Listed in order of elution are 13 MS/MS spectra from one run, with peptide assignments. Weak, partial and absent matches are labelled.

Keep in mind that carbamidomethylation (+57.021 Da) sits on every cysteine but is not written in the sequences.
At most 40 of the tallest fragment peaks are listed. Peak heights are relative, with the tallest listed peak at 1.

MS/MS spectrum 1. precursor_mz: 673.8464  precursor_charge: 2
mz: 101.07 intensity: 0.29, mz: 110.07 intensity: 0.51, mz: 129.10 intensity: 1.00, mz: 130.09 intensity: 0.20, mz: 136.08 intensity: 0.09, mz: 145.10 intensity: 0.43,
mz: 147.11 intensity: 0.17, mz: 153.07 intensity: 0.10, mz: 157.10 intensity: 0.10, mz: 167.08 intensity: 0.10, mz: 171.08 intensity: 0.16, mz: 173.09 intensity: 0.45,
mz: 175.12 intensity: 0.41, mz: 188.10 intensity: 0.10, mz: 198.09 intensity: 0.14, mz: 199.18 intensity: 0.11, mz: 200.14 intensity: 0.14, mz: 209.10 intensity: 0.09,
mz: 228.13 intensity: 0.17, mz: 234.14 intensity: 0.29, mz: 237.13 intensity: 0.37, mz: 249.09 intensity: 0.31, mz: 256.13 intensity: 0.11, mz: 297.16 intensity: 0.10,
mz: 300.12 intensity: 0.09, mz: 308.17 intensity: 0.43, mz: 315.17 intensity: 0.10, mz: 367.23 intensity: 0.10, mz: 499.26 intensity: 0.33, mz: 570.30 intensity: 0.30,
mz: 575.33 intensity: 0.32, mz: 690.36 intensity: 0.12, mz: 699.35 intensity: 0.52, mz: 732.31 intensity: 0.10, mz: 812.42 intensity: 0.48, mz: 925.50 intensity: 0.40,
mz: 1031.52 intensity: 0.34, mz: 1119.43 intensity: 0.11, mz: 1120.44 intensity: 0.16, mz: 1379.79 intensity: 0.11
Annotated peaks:
147.11  y1
234.14  y2
499.26  y4
570.30  y5
699.35  y6
812.42  y7
925.50  y8
173.09  b2
129.10  y1-H2O
130.09  y1-NH3
256.13  b3-H2O
145.10  a2
209.10  int AH
249.09  int TM(+15.99)
101.07  imm Q
110.07  imm H
Peptide: TATM(+15.99)LLEAHQSK selected as M+1 [99%]

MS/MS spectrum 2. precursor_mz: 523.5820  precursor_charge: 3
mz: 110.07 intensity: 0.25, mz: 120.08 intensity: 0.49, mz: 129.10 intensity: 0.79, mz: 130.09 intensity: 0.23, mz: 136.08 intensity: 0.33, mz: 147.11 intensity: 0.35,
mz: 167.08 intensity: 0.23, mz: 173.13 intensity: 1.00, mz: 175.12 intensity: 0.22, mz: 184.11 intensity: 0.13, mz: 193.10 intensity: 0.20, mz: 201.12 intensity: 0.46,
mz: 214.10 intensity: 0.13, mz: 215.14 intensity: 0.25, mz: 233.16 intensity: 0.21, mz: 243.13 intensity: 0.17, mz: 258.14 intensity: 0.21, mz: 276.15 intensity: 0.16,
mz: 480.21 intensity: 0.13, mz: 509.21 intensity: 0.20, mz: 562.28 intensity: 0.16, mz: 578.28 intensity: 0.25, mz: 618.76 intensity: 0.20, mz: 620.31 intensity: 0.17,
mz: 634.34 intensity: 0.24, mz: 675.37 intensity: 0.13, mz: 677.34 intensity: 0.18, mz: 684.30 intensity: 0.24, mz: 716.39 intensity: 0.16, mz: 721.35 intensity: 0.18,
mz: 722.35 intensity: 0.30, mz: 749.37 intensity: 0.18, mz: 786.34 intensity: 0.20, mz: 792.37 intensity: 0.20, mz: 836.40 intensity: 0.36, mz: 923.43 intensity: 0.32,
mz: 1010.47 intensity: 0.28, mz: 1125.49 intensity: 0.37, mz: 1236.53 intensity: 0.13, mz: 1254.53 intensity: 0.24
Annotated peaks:
147.11  y1
276.15  y2
634.34  y5
749.37  y6
836.40  y7
923.43  y8
1010.47  y9
1125.49  y10
1254.53  y11
201.12  b2
129.10  y1-H2O
130.09  y1-NH3
258.14  y2-H2O
1236.53  y11-H2O
618.76  y11-H2O^2+
173.13  a2
215.14  int LE-CO
243.13  int LE
Peptide: LSLEDSSSDTKEEK selected as M+1 [99%]

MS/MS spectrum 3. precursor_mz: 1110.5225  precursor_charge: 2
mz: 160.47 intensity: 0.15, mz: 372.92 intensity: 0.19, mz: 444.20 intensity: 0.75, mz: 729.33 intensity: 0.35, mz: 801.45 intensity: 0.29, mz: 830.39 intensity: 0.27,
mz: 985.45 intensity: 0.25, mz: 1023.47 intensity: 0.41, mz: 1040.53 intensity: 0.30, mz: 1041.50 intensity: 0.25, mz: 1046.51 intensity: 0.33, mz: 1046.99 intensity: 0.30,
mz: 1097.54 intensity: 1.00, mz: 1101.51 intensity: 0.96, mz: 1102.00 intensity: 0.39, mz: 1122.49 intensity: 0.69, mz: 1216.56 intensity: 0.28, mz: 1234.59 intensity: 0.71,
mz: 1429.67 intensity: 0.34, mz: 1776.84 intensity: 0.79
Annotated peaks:
444.20  y3
729.33  y6
830.39  y7
1040.53  y9
1097.54  y10
1234.59  y11
985.45  b10
1122.49  b11
1101.51  p-NH3^2+
Peptide: AGISEGFEGHHGPITGIDCHK selected as M+1 [90%]

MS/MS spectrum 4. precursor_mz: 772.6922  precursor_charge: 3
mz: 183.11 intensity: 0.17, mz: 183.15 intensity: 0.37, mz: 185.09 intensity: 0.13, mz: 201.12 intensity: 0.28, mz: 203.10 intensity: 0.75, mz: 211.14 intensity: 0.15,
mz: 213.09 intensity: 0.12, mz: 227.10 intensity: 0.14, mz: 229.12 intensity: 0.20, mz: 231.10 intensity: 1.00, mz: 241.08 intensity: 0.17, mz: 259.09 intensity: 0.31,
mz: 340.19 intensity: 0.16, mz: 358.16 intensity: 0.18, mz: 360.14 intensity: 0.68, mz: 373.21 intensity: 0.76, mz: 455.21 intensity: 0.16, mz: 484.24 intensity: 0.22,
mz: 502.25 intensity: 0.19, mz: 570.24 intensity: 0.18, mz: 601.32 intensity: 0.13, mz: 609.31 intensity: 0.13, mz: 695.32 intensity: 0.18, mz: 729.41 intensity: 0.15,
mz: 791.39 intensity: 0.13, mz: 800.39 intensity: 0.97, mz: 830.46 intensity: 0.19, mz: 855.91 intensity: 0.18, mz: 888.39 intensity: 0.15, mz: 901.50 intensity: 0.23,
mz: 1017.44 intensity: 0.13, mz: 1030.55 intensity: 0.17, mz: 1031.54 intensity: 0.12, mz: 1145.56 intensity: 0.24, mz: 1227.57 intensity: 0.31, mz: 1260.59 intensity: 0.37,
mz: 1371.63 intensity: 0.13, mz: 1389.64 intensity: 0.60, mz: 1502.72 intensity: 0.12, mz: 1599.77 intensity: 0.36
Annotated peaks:
373.21  y3
502.25  y4
601.32  y5
729.41  y6
830.46  y7
901.50  y8
1145.56  y10
1260.59  y11
1389.64  y12
695.32  y12^2+
1502.72  y13
1599.77  y14
800.39  y14^2+
231.10  b2
360.14  b3
484.24  y4-H2O
1371.63  y12-H2O
791.39  y14-H2O^2+
855.91  y15-H2O^2+
213.09  b2-H2O
570.24  b5-H2O
203.10  a2
183.15  int PI-CO
201.12  int EV-CO
211.14  int PI
227.10  int EP
229.12  int EV
241.08  int EE-H2O
259.09  int EE
340.19  int EPI
358.16  int EEV
455.21  int VEEP
Peptide: TEEVEEPIEDDEATKVEPEK [75%]

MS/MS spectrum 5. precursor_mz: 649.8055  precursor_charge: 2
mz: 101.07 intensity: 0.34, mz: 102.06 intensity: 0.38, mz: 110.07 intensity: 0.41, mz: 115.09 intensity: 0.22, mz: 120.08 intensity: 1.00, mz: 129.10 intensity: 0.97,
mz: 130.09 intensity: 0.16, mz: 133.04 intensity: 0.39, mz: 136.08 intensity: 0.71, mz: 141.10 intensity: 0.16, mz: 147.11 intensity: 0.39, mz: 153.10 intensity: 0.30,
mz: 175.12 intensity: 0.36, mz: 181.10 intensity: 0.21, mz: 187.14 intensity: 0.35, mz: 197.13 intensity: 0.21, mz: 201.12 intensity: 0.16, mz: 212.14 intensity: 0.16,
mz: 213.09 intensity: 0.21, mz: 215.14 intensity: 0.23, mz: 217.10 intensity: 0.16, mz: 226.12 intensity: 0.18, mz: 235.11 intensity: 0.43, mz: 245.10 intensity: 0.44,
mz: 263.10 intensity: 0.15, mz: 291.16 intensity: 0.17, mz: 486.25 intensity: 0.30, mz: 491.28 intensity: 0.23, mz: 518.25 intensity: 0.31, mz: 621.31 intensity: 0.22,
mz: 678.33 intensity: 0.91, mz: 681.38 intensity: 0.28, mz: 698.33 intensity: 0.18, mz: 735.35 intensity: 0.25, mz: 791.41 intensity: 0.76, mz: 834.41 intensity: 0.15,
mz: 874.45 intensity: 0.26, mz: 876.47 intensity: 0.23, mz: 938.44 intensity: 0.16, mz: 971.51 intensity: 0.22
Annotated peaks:
175.12  y1
621.31  y5
678.33  y6
791.41  y7
938.44  y8
518.25  y9^2+
263.10  b2
874.45  y8-CH4SO
486.25  y9-CH4SO^2+
235.11  a2
101.07  imm Q
120.08  imm F
Peptide: FDPM(+15.99)LGFQNGR selected as M+1 [99%]

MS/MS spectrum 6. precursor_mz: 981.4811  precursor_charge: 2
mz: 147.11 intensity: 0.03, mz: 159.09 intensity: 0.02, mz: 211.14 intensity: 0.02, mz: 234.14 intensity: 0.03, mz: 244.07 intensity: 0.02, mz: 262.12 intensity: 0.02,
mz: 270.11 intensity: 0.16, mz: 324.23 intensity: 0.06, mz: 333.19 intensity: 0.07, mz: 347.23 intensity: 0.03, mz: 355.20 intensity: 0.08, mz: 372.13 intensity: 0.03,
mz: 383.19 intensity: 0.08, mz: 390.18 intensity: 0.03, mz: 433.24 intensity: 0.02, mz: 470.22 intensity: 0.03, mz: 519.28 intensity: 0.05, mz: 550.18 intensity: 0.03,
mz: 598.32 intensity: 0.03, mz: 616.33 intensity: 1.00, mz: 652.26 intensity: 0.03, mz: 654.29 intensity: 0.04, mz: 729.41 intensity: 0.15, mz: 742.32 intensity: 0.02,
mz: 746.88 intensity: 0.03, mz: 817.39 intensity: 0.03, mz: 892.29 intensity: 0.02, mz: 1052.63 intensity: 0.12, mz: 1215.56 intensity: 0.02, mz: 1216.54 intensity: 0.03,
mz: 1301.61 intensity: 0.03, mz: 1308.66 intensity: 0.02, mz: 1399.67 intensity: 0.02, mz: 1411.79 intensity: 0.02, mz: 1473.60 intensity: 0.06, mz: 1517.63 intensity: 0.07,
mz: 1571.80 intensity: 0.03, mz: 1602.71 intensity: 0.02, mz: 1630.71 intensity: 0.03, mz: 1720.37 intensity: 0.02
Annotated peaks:
147.11  y1
234.14  y2
347.23  y3
519.28  y5
616.33  y6
729.41  y7
1052.63  y10
1411.79  y14
1571.80  y15
550.18  b4
598.32  y6-H2O
244.07  b2-H2O
372.13  b3-H2O
892.29  b8-NH3
211.14  int PL
270.11  int PGD
324.23  int PLL
383.19  int IPGD
470.22  int PGDLS
Peptide: CTQCSGNTPLLIPGDLSK selected as M+1 [99%]

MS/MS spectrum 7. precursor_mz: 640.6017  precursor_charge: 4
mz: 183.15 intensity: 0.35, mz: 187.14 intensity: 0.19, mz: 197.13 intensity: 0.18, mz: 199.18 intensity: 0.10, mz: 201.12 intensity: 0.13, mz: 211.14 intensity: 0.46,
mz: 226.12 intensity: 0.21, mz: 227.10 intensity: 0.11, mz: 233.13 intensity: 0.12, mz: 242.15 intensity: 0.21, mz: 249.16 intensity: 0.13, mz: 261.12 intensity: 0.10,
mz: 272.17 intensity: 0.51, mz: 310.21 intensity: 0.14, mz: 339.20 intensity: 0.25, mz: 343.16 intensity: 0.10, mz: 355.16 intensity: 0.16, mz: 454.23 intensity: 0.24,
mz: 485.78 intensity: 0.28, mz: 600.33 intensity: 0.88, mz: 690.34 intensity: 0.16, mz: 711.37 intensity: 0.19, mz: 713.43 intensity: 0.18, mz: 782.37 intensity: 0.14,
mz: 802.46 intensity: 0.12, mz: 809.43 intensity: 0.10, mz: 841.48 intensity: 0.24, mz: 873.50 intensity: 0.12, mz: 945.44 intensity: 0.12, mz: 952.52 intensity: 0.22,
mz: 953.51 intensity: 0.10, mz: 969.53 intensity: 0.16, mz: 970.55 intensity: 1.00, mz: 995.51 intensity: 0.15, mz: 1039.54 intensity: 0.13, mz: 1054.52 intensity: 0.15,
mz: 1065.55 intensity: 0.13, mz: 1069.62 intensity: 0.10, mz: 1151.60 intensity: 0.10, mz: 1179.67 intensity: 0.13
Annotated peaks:
600.33  y5
841.48  y7
969.53  y8
1179.67  y10
995.51  b10
1151.60  b12
711.37  y6-NH3
952.52  y8-NH3
339.20  b3-H2O
355.16  int PQE
454.23  int PLQD
Peptide: IKDAPLQDGGVGVEPIQLQPQEVK selected as M+1 [90%]

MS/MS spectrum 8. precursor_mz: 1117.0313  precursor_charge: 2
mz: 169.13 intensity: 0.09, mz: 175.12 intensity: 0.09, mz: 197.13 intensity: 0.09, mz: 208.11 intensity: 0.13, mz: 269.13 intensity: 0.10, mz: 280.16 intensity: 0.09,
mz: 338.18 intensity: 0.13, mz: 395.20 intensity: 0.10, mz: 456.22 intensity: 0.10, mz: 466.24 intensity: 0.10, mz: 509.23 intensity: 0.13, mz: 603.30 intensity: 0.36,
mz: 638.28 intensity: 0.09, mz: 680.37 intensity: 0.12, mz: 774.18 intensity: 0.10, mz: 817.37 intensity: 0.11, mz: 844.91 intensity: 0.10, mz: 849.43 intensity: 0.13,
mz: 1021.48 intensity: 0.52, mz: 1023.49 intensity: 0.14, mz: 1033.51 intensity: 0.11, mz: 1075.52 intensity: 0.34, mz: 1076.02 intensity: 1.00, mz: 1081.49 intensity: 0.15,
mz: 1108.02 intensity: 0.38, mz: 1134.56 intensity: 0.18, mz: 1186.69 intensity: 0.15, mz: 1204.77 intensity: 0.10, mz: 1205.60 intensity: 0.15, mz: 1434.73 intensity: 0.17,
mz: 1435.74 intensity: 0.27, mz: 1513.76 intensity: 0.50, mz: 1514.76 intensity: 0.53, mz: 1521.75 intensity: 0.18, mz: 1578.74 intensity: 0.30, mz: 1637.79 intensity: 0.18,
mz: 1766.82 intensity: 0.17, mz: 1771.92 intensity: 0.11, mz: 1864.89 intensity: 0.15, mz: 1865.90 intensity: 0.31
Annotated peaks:
175.12  y1
338.18  y2
466.24  y3
603.30  y4
849.43  y6
1021.48  y8
1134.56  y9
1205.60  y10
1766.82  b16
1513.76  y13-CH4SO
208.11  b2-H2O
395.20  b4-NH3
509.23  b5-H2O
638.28  b6-NH3
1108.02  p-NH3^2+
1514.76  y13-CH4SO 13C
Peptide: QPVSDQPM(+15.99)QALGDFVHQYR selected as M+1 [85%]

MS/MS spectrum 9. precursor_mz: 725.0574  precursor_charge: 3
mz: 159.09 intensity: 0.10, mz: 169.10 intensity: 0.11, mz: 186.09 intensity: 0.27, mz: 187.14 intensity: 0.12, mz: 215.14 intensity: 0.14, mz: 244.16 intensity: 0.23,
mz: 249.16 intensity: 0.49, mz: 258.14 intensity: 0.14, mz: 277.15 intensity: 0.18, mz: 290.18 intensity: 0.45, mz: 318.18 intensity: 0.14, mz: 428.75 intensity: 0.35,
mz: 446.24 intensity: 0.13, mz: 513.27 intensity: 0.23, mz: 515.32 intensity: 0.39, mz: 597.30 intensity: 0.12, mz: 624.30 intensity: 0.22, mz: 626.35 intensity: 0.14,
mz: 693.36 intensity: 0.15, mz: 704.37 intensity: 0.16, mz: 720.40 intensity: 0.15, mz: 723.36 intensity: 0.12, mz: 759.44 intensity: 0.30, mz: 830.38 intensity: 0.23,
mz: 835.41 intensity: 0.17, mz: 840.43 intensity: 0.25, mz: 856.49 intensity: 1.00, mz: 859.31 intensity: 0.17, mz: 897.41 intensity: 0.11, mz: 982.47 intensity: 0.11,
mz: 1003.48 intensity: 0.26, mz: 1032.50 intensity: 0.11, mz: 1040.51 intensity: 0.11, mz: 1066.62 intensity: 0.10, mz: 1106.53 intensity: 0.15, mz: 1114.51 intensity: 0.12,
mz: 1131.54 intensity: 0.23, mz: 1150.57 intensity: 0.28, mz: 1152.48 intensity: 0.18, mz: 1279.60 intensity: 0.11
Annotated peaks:
515.32  y5
759.44  y7
856.49  y8
428.75  y8^2+
1066.62  y10
277.15  b2
1106.53  b10
249.16  a2
Peptide: YLAEDVTAKDPLPPFPASIK selected as M+1 [90%]

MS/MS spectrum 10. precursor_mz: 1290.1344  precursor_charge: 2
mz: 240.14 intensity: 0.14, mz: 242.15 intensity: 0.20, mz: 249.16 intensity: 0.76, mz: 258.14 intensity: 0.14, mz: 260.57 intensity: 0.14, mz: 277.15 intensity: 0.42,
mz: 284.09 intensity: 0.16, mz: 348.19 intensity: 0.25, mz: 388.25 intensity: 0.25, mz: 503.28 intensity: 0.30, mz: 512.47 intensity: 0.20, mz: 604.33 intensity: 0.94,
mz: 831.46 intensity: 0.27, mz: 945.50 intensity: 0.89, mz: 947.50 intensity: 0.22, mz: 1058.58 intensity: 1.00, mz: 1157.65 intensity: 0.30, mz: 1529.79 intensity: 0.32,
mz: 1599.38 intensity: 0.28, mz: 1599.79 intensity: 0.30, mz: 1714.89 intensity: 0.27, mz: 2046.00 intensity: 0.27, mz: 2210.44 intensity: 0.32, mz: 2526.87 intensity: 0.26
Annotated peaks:
388.25  y3
503.28  y4
604.33  y5
831.46  y7
945.50  y8
1058.58  y9
1157.65  y10
277.15  b2
348.19  b3
258.14  y2-NH3
249.16  a2
242.15  int LQ
Peptide: YLASVDTDNANEQVLNQVTDLQK selected as M+1 [50%]; or YLASVDTDNAN(+0.98)EQVLNQVTDLQK [25%]; or YLASVDTDNANEQ(+0.98)VLNQVTDLQK [10%]

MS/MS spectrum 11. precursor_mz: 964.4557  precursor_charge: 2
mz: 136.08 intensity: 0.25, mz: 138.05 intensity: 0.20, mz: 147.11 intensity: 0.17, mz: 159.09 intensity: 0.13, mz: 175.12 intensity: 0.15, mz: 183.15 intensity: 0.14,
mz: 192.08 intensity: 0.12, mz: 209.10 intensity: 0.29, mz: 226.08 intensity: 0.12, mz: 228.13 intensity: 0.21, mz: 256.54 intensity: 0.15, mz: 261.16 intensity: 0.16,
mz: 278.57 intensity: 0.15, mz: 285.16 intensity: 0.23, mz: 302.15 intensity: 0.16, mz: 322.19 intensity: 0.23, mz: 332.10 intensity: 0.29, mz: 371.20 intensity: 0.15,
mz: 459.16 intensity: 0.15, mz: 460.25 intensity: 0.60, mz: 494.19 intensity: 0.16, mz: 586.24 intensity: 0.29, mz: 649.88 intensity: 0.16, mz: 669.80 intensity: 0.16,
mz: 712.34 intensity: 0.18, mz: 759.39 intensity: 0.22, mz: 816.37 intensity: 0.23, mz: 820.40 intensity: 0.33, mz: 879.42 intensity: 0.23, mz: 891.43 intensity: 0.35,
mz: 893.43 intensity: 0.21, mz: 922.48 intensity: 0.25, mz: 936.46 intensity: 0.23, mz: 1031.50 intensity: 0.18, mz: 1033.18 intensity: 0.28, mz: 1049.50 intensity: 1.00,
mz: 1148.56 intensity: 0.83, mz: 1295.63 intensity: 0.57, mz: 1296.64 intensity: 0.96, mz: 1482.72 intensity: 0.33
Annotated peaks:
147.11  y1
261.16  y2
460.25  y4
820.40  y7
891.43  y8
1049.50  y10
1148.56  y11
1295.63  y12
285.16  b3
371.20  y3-H2O
1031.50  y10-H2O
332.10  int GNC
494.19  int CWF
159.09  imm W
1296.64  y12 13C
Peptide: IGNCWFVSAASCLAQNK selected as M+2 [99%]

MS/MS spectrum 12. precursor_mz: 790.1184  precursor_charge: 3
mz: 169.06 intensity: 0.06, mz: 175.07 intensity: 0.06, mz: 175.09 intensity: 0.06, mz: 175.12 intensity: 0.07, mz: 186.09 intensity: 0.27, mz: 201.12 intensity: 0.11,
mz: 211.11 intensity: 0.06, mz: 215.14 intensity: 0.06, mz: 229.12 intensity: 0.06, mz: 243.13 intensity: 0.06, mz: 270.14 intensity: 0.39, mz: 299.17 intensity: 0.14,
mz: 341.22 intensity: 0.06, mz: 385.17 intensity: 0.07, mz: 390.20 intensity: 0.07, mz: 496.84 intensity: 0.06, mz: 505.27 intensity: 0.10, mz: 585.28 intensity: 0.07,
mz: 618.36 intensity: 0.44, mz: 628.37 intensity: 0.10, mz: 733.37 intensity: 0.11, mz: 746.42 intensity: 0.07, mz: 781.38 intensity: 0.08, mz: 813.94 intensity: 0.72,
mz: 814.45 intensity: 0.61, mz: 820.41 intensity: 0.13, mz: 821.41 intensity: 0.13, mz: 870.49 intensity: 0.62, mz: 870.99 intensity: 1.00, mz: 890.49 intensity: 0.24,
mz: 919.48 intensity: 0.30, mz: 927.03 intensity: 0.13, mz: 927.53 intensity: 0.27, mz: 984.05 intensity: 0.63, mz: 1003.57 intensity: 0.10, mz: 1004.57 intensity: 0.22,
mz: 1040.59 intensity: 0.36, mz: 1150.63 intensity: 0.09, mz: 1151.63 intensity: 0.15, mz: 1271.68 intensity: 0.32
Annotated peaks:
175.12  y1
505.27  y5
618.36  y6
733.37  y7
820.41  y8
919.48  y9
1271.68  y13
813.94  y16^2+
870.49  y17^2+
927.03  y18^2+
984.05  y19^2+
1040.59  y20^2+
175.07  b2
628.37  b6
270.14  b3-H2O
201.12  int SL
229.12  int DI
341.22  int LLN
870.99  y17^2+ 13C
927.53  y18^2+ 13C
Peptide: SSLLNLIAQRPAAIVSDIAGTTR selected as M+1 [99%]

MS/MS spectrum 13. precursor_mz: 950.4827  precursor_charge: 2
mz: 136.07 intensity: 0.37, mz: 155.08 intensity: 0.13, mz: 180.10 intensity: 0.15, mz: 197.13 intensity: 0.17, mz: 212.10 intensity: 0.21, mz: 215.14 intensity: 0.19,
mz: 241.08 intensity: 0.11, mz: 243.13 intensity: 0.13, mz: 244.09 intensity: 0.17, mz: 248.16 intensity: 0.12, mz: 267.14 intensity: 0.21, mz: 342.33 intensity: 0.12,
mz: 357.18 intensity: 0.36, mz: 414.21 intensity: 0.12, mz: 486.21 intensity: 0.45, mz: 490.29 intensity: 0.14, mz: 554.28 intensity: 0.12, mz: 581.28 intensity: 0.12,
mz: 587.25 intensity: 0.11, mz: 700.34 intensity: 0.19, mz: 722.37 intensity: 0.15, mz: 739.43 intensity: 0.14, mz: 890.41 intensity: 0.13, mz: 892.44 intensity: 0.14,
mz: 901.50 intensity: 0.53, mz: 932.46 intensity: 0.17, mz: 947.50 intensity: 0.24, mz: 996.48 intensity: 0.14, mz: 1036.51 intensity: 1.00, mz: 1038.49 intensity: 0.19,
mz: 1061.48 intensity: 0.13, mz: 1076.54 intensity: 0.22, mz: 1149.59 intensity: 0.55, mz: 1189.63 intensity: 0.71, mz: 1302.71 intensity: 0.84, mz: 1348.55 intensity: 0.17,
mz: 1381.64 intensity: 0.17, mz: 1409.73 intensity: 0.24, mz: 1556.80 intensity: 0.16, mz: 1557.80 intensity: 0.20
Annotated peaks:
1036.51  y8
1149.59  y9
1409.73  y11
1556.80  y12
155.08  b2
212.10  b3
1557.80  y12 13C
Peptide: GPGMFFILPCLDEFKK selected as M+1 [85%]

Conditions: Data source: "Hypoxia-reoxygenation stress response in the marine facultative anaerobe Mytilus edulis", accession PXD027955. Species: Mytilus edulis. The sample: material: digestive gland mitochondria; extract: phosphoprotein enrichment; treatment: hypoxia-reoxygenation (10 min anoxia, 15 min reoxygenation). Proteins were digested with trypsin. The data come from Q Exactive.